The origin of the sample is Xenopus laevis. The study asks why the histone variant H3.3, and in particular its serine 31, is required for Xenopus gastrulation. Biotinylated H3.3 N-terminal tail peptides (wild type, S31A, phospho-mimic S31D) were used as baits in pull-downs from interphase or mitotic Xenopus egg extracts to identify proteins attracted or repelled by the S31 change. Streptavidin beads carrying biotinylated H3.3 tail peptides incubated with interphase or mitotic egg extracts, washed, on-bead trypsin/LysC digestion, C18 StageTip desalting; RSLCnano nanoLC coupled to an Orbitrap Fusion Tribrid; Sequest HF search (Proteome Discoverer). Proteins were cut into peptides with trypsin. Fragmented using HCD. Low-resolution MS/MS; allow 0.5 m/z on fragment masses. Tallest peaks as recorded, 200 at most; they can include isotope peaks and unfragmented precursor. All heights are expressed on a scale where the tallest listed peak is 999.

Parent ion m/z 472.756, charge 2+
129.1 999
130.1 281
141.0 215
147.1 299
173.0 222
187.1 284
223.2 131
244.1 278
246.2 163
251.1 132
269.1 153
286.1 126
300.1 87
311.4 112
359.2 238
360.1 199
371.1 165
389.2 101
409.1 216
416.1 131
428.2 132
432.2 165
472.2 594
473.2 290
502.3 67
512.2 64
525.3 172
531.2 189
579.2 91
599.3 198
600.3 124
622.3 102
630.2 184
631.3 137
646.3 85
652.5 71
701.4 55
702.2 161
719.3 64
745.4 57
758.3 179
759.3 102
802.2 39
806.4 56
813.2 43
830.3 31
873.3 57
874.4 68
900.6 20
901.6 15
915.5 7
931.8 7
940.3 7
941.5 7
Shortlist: {"ADGAVDGIVK": "confident, 99%"}
Chemical formula: C40H69N11O15 | Theoretical neutral mass: 943.4975 Da | Share of listed intensity explained: 39% | Cleavages seen: 9 of 9 | Observed mass: 943.497 Da
Fragment ions: 129.1 (y1-H2O) | 147.1 (y1) | 187.1 (b2) | 244.1 (b3) | 359.2 (y3) | 531.2 (y5) | 630.2 (y6) | 758.3 (y8) | 246.2 (y2) | 416.1 (y4) | 759.3 (y8 13C) | 512.2 (b6-NH3) | 873.3 (y9) | 701.4 (y7)